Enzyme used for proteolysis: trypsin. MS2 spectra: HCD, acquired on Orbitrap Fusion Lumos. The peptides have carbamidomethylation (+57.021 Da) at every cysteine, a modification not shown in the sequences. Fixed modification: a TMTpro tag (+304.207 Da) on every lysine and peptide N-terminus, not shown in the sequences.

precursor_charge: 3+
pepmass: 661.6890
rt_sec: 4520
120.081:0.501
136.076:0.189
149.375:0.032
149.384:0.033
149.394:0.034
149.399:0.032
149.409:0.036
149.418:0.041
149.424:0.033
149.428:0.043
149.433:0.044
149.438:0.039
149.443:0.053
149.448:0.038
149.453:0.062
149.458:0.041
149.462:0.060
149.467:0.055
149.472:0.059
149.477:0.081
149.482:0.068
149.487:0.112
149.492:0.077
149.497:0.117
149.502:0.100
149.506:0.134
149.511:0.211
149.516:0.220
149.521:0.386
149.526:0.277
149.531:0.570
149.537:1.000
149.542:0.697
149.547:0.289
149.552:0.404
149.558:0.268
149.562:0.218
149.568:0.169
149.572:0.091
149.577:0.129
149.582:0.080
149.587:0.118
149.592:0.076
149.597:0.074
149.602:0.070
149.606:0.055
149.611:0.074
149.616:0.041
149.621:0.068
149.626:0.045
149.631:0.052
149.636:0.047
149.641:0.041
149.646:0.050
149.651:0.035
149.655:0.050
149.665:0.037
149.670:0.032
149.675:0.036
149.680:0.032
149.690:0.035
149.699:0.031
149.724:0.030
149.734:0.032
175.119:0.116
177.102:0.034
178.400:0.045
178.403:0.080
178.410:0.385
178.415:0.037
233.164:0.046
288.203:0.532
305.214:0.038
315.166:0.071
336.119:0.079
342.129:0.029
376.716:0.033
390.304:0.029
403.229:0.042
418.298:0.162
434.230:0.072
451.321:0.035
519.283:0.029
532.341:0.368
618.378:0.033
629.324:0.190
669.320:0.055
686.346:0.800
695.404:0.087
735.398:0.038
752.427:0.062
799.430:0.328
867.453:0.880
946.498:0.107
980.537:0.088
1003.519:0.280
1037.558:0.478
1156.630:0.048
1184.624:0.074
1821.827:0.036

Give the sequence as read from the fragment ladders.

The neutral mass of the precursor (m/z 661.6890, 3+) is 1982.045 Da.

y ions: C-terminus first, starting mass water plus a proton (19.018):
y1 175.119: +156.101 = R
y2 288.203: +113.084 = L/I
y3 403.229: +115.026 = D
y5 629.324: +226.095 = a mass that would fit E + P
y6 686.346: +57.022 = G
y7 799.430: +113.084 = L/I
y8 946.498: +147.068 = F
y9 1003.519: +57.021 = G
MH+ - last y ion: 979.53 = residues left unassigned

Series: b; read from: N-terminus; start: a proton (1.007):
b1 418.298: +417.291 = L/I with the terminal +304.21
b2 532.341: +114.043 = N
b3 695.404: +163.063 = Y
b4 752.427: +57.023 = G
b5 867.453: +115.026 = D
b6 980.537: +113.084 = L/I
b7 1037.558: +57.021 = G
b8 1184.624: +147.066 = F

These singly charged ions give only part of the sequence: LNYGDLGFLG[226.095]DLR. I and L are not distinguished.

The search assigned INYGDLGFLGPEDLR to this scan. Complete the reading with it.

226.095 = PE (calculated 226.095)
Calculated mass 1982.043 Da; observed 1982.045 Da.

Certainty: confident, 99%
Peak assignments: 120.081 (immonium F) | 136.076 (immonium Y) | 175.119 (y1) | 288.203 (y2) | 305.214 (intact tag) | 315.166 (y5^2+) | 336.119 (internal YGD) | 342.129 (internal PED) | 390.304 (a1) | 403.229 (y3) | 418.298 (b1) | 532.341 (b2) | 629.324 (y5) | 669.320 (y6-NH3) | 686.346 (y6) | 695.404 (b3) | 735.398 (b4-NH3) | 752.427 (b4) | 799.430 (y7) | 867.453 (b5) | 946.498 (y8) | 980.537 (b6) | 1003.519 (y9) | 1037.558 (b7) | 1156.630 (a8) | 1184.624 (b8)